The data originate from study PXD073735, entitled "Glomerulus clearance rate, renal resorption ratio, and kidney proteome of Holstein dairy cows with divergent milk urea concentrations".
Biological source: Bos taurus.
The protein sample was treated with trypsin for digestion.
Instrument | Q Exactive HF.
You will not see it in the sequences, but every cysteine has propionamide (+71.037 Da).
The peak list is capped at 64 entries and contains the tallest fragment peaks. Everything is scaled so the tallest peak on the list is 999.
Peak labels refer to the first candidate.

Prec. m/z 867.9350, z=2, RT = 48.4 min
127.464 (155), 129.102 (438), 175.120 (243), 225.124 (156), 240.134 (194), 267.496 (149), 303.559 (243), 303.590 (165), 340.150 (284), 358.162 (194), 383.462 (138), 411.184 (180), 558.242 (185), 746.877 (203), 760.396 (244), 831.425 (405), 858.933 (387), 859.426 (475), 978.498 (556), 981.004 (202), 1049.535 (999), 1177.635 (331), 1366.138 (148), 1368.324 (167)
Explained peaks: 175.120 -> y1 +R | 760.396 -> y6 | 831.425 -> y7 +A | 978.498 -> y8 +F | 1049.535 -> y9 +A | 1177.635 -> y10 +K | 746.877 -> y13^2+ +DAE | 358.162 -> b3 +ELD | 558.242 -> b5 +AE | 225.124 -> b2-H2O | 340.150 -> b3-H2O | 411.184 -> b4-H2O | 858.933 -> precursor-H2O^2+ | 859.426 -> precursor-NH3^2+
Putative peptide: ELDAEKAFANEQLTR
Reliability: 99%
Competing matches: none in contention
Formula: C74H119N21O27; Error: -1.7 ppm; Explained intensity: 71%; Source protein: MICOS complex subunit MIC19 (CHCHD3, Q5E9D3); Protein's organism: Bos taurus; Order not fixed by the main ion series: E1-L2, A4-E5, N10-T14